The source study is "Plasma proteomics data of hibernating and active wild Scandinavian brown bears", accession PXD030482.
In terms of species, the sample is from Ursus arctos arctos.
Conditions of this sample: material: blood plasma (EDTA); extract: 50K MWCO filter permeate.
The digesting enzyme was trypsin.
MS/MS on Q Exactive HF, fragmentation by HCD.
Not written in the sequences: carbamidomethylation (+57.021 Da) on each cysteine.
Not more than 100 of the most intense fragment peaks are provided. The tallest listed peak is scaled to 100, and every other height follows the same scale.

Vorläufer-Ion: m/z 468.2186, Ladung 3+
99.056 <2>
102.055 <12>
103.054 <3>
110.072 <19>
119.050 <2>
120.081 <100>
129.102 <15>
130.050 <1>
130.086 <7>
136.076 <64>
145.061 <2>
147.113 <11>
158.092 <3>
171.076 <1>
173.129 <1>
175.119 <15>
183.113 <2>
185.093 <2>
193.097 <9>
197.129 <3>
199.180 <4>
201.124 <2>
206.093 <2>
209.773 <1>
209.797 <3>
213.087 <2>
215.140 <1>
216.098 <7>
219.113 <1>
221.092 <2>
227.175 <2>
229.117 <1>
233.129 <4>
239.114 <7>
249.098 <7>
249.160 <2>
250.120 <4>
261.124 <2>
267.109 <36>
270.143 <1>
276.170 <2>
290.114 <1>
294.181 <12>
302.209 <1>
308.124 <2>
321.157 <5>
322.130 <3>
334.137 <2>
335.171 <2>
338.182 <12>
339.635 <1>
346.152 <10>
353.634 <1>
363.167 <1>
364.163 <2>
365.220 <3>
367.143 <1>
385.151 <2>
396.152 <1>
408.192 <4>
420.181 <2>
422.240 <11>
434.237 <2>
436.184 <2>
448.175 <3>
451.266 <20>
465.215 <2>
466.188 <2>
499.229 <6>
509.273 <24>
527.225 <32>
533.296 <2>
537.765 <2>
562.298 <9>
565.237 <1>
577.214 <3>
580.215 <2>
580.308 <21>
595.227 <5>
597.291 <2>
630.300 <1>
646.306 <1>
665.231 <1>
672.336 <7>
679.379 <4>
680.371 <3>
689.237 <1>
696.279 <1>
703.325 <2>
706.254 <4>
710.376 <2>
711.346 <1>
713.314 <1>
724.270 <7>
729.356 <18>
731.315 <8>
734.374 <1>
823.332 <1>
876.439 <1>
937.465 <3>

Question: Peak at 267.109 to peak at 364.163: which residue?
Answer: The gap comes to 97.054. The residue that fits is proline (P), residue mass 97.053.

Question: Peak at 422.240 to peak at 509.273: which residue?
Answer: The gap amounts to 87.033; the matching residue is serine (S) at residue mass 87.032.

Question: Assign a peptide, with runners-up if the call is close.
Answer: {"HEPYFGYSGAFK": 0.99}

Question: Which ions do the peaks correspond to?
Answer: 147.113 = y1 | 294.181 = y2 | 365.220 = y3 | 183.113 = y3 2+ | 422.240 = y4 | 509.273 = y5 | 672.336 = y6 | 729.356 = y7 | 267.109 = b2 | 364.163 = b3 | 527.225 = b4 | 731.315 = b6 | 129.102 = y1-H2O | 130.086 = y1-NH3 | 276.170 = y2-H2O | 711.346 = y7-H2O | 249.098 = b2-H2O | 346.152 = b3-H2O | 239.114 = a2 | 499.229 = a4 | 703.325 = a6 | 145.061 = int(SG) | 193.097 = int(GY-CO) | 216.098 = int(SGA) | 219.113 = int(AF) | 221.092 = int(GY) | 233.129 = int(PY-CO) | 261.124 = int(PY) | 290.114 = int(GYS-H2O) | 308.124 = int(GYS) | 363.167 = int(SGAF) | 408.192 = int(PYF) | 465.215 = int(PYFG) | 102.055 = immonium E | 110.072 = immonium H | 120.081 = immonium F | 136.076 = immonium Y

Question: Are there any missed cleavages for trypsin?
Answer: The peptide contains none.

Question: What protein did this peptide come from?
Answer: Serotransferrin (TF, Q29443, Bos taurus), residues 205 to 216 (not unique: other genes encoding it, 3).